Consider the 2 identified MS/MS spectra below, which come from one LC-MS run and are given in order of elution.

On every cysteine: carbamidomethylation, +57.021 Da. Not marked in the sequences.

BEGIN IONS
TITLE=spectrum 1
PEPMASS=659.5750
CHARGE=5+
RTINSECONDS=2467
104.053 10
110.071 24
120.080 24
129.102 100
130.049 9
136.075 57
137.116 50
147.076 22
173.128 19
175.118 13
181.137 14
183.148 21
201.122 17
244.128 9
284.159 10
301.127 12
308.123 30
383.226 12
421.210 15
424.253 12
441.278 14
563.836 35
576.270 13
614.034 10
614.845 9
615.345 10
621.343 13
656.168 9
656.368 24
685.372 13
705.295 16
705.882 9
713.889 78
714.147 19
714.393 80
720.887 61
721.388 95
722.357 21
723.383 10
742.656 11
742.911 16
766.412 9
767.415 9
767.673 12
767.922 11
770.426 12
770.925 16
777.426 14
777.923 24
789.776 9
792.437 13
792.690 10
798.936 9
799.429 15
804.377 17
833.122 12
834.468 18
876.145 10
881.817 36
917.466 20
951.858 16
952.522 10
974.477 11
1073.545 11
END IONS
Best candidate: KVVNPLFEKRPKNFGIGQDIQPKRDLTR (prob. 90%)
PTMs: none; Share of listed intensity explained: 32%; Protein match: Large ribosomal subunit protein eL8 (RPL7A, P62424); Species: Homo sapiens; Neutral mass: 3292.839 Da; Stretches of unproven order: K1-N4, P5-L6, F7-E8, K9-F14, I20-T27
Ion assignments:
- imm(F), 120.080
- y1, 175.118
- y4-NH3^2, 244.128
- b4-NH3, 424.253
- b4, 441.278
- y9^2, 563.836
- internal-PLFEK, 615.345
- y10^2, 621.343
- parent-NH3^5, 656.168
- parent-NH3^5 isotope, 656.368
- y11^2, 685.372
- y12^2, 713.889
- y12^2 isotope, 714.393
- y13^2, 770.426
- y13^2 isotope, 770.925
- y20^3, 789.776
- y14^2, 798.936
- y22^3, 881.817
- y24^3, 951.858

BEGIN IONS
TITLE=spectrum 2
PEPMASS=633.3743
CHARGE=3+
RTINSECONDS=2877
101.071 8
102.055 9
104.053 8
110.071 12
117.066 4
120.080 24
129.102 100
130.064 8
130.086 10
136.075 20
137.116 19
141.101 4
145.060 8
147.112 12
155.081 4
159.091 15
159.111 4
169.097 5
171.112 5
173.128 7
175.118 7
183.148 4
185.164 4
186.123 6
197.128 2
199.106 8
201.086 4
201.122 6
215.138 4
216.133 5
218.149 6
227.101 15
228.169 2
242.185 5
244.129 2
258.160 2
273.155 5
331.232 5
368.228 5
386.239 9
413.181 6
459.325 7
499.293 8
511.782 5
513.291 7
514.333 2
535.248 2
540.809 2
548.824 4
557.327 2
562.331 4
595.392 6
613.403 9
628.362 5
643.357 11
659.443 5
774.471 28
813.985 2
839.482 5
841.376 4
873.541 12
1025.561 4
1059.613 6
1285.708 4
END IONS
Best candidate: SGKLKVPEWVDTVKLAK (prob. 99%)
PTMs: none; Share of listed intensity explained: 55%; Protein match: Small ribosomal subunit protein eS19 (RPS19, P39019); Species: Homo sapiens; Neutral mass: 1897.101 Da; Stretches of unproven order: S1-G2, P7-E8, T12-V13
Ion assignments:
- imm(E), 102.055
- a2, 117.066
- y1-H2O, 129.102
- y1-NH3, 130.086
- b2, 145.060
- y1, 147.112
- imm(W), 159.091
- y2-NH3, 201.122
- y2, 218.149
- b3, 273.155
- y3, 331.232
- b4-H2O, 368.228
- b4, 386.239
- internal-PEW, 413.181
- y4, 459.325
- b9^2, 513.291
- b5, 514.333
- b6-H2O, 595.392
- b6, 613.403
- y11^2, 643.357
- y6, 659.443
- y7, 774.471
- y8, 873.541
- b9, 1025.561
- y9, 1059.613
- y11, 1285.708

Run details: The material is from Homo sapiens. Experimental condition: material: cell lysate; method: SILAC, Q Exactive; silac pair: MCF-10A vs MCF-7. Enzymatic digestion was performed using trypsin. Dissociation method: HCD.